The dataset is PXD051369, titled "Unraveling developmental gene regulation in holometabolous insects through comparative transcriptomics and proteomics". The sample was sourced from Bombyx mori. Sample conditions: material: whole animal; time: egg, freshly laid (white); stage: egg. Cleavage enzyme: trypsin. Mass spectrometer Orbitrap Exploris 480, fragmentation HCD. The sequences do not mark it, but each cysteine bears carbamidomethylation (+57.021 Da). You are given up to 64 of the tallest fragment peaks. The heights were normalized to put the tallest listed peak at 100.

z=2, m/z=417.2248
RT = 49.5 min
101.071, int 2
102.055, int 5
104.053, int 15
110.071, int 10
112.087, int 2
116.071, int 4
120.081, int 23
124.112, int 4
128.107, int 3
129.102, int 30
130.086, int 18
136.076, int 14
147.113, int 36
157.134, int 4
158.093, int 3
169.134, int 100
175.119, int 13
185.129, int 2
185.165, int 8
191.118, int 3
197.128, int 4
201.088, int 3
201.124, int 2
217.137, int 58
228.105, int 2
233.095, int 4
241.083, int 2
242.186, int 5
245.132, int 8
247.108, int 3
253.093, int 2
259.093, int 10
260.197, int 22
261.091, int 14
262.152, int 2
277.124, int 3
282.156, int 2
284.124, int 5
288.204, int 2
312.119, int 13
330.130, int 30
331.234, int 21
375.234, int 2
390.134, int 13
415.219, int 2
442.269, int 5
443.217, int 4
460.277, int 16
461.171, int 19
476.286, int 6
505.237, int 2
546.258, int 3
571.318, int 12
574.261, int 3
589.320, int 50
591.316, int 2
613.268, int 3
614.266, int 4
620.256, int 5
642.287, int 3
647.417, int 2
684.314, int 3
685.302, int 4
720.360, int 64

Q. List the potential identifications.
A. LMEEALK, 0.99

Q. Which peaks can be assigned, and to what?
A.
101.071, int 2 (none)
102.055, int 5 (immonium E)
104.053, int 15 (immonium M)
110.071, int 10 (none)
112.087, int 2 (none)
116.071, int 4 (none)
120.081, int 23 (none)
124.112, int 4 (none)
128.107, int 3 (none)
129.102, int 30 (y1-H2O)
130.086, int 18 (y1-NH3)
136.076, int 14 (none)
147.113, int 36 (y1)
157.134, int 4 (int(AL-CO))
158.093, int 3 (none)
169.134, int 100 (none)
175.119, int 13 (none)
185.129, int 2 (int(AL))
185.165, int 8 (none)
191.118, int 3 (none)
197.128, int 4 (none)
201.088, int 3 (int(EA))
201.124, int 2 (none)
217.137, int 58 (a2)
228.105, int 2 (none)
233.095, int 4 (int(ME-CO))
241.083, int 2 (int(EE-H2O))
242.186, int 5 (y2-H2O)
245.132, int 8 (b2)
247.108, int 3 (none)
253.093, int 2 (none)
259.093, int 10 (int(EE))
260.197, int 22 (y2)
261.091, int 14 (int(ME))
262.152, int 2 (none)
277.124, int 3 (none)
282.156, int 2 (none)
284.124, int 5 (none)
288.204, int 2 (none)
312.119, int 13 (int(EEA-H2O))
330.130, int 30 (int(EEA))
331.234, int 21 (y3)
375.234, int 2 (none)
390.134, int 13 (int(MEE))
415.219, int 2 (none)
442.269, int 5 (y4-H2O)
443.217, int 4 (int(EEAL))
460.277, int 16 (y4)
461.171, int 19 (int(MEEA))
476.286, int 6 (none)
505.237, int 2 (none)
546.258, int 3 (none)
571.318, int 12 (none)
574.261, int 3 (none)
589.320, int 50 (y5)
591.316, int 2 (none)
613.268, int 3 (none)
614.266, int 4 (none)
620.256, int 5 (none)
642.287, int 3 (none)
647.417, int 2 (none)
684.314, int 3 (none)
685.302, int 4 (none)
720.360, int 64 (y6)